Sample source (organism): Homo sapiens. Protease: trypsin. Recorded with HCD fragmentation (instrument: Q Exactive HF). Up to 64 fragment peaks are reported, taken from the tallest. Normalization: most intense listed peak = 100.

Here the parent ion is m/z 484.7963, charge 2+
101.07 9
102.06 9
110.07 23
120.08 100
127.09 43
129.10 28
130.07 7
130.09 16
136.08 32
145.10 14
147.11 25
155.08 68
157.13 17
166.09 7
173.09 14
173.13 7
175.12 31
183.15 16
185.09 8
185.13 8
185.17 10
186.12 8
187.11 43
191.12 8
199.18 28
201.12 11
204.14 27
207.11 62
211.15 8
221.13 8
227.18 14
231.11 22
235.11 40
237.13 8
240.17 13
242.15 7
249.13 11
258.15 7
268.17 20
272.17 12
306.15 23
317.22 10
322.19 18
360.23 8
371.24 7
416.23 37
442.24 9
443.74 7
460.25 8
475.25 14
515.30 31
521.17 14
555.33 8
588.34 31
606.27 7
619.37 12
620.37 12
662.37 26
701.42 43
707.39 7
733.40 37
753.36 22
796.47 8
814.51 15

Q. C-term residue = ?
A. K (lysine).

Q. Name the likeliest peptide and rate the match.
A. GPILLDNVK
How sure: 99%

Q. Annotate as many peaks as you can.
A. 147.11 = y1, 360.23 = y3, 475.25 = y4, 588.34 = y5, 701.42 = y6, 814.51 = y7, 155.08 = b2, 268.17 = b3, 129.10 = y1-H2O, 130.09 = y1-NH3, 127.09 = a2, 240.17 = a3

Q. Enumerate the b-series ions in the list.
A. b2 and b3.

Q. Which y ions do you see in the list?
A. y1, y3, y4, y5, y6 and y7.